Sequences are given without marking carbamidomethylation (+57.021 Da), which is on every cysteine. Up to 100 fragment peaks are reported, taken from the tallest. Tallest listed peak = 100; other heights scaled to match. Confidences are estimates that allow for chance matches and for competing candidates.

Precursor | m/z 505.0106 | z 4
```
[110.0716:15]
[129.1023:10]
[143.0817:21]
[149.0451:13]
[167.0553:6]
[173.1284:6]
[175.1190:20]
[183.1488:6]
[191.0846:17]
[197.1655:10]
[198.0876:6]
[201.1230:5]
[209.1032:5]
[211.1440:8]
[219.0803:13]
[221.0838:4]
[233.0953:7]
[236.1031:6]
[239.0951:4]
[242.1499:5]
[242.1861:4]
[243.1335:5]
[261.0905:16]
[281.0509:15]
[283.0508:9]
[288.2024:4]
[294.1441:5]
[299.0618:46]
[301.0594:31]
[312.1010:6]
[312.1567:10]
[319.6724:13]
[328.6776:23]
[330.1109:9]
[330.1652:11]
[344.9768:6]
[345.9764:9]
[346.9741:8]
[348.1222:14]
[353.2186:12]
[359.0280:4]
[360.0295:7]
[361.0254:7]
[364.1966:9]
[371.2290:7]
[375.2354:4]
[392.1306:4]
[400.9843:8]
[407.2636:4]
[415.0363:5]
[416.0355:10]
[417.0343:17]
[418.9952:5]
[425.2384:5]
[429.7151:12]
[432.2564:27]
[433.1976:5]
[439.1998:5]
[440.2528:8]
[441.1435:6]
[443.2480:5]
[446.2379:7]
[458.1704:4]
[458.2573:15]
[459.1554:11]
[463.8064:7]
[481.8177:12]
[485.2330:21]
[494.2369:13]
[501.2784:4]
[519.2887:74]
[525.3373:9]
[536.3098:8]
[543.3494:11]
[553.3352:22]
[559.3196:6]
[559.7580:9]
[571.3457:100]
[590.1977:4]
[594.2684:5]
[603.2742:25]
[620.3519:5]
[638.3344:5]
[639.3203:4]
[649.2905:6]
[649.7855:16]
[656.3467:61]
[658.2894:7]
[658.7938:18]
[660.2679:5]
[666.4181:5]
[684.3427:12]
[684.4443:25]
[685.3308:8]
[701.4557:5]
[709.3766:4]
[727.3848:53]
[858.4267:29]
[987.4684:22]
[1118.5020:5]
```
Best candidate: KLESLLQSMEMAHSGSLR
Estimated probability: 99%
Elemental formula: C84H145N25O28S2 | Share of listed intensity explained: 63% | Protein: Syntabulin (SYBU, Q9NX95) | Location: 368-385 | Stretches of unproven order: K1-L2, L6-Q7
Fragment matches:
- y_1 +R, 175.1190
- y_2 +L, 288.2024
- y_3 +S, 375.2354
- y_4 +G, 432.2564
- y_5 +S, 519.2887
- y_6 +H, 656.3467
- y_6^2, 328.6776
- y_7 +A, 727.3848
- y_7^2, 364.1966
- y_7^3, 243.1335
- y_8 +M, 858.4267
- y_8^2, 429.7151
- y_9 +E, 987.4684
- y_9^2, 494.2369
- y_10 +M, 1118.5020
- y_10^2, 559.7580
- y_11^2 +S, 603.2742
- b_2 +KL, 242.1861
- b_3 +E, 371.2290
- b_4 +S, 458.2573
- b_5 +L, 571.3457
- y_5-18, 501.2784
- y_6-18, 638.3344
- y_6-17, 639.3203
- y_6-18^2, 319.6724
- y_7-18, 709.3766
- y_9-18^2, 485.2330
- y_11-18^2, 594.2684
- y_12-17^2, 658.7938
- b_3-18, 353.2186
- b_4-18, 440.2528
- b_5-18, 553.3352
- b_6-18, 666.4181
- a_5, 543.3494
- SL-28 internal, 173.1284
- SM-28 internal, 191.0846
- SL internal, 201.1230
- AH internal, 209.1032
- SM internal, 219.0803
- ME-28 internal, 233.0953
- LQ internal, 242.1499
- ME internal, 261.0905
- LES-18 internal, 312.1567
- SME-18 internal, 330.1109
- LES internal, 330.1652
- SME internal, 348.1222
- MEM internal, 392.1306
- LESL internal, 443.2480
- Imm-H, 110.0716

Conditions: The specimen is from Homo sapiens. The sample was digested using trypsin. Fragmentation used: HCD.